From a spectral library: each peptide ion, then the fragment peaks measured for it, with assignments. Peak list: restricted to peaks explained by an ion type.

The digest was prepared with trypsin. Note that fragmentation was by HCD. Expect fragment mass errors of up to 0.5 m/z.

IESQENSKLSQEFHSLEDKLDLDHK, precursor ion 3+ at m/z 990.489
- [215.13 669] [a2+]
- [243.06 707] [b2+]
- [266.04 511] [y2-H2O+]
- [284.10 1000] [y2+]
- [399.09 195] [y3+]
- [512.24 356] [y4+]
- [627.18 201] [y5+]
- [740.31 190] [y6+]
- [788.30 218] [b7+]
- [868.40 359] [y7+]
- [971.43 272] [y16++]
- [983.52 249] [y8+]
- [1027.32 175] [y17++]
- [1029.46 207] [b9+]
- [1112.55 287] [y9+]
- [1126.00 289] [y19-H2O++]
- [1135.47 432] [y19++]
- [1192.45 373] [y20++]
- [1225.56 301] [y10+]
- [1257.01 177] [y21++]
- [1312.60 534] [y11+]
- [1313.50 398] [y11+ isotope]
- [1449.64 184] [y12+]
Confidence: confident, 99%

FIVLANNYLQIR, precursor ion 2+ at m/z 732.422
- [175.10 210] [y1+]
- [233.10 929] [a2+]
- [261.10 744] [b2+]
- [288.15 95] [y2+]
- [360.12 125] [b3+]
- [416.21 95] [y3+]
- [461.15 113] [y7++]
- [692.41 103] [y5+]
- [806.34 254] [y6+]
- [903.32 245] [y7-NH3+]
- [920.47 429] [y7+]
- [921.46 167] [y7+ isotope]
- [991.46 1000] [y8+]
- [992.53 231] [y8+ isotope]
- [1104.58 561] [y9+]
- [1105.53 328] [y9+ isotope]
- [1186.57 116] [y10-NH3+]
- [1203.61 378] [y10+]
Confidence: confident, 99%

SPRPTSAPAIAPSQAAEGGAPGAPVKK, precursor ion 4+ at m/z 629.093
- [147.08 157] [y1+]
- [275.20 193] [y2+]
- [397.73 192] [b8++]
- [471.26 426] [y4+]
- [669.27 239] [a7+]
- [696.32 643] [y7+]
- [697.30 1000] [b7+]
- [698.28 295] [b7+ isotope]
- [768.36 629] [y17++]
- [837.36 254] [a9+]
- [847.42 294] [b9-H2O+]
- [865.37 907] [b9+]
- [866.31 348] [b9+ isotope]
- [881.49 426] [y10+]
- [882.43 301] [y10+ isotope]
- [950.47 170] [a10+]
- [1010.44 201] [y11+]
- [1081.47 256] [y12+]
Confidence: confident, 99%

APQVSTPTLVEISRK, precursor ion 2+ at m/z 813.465
- [169.13 157] [b2+]
- [297.02 283] [b3+]
- [303.00 190] [y2+]
- [378.18 174] [b4-H2O+]
- [664.21 453] [b7-NH3+]
- [720.33 331] [y13-H2O++]
- [1042.57 1000] [y9+]
- [1043.62 284] [y9+ isotope]
- [1143.63 293] [y10+]
- [1144.61 159] [y10+ isotope]
- [1230.72 342] [y11+]
- [1329.68 364] [y12+]
- [1330.60 172] [y12+ isotope]
Confidence: confident, 99%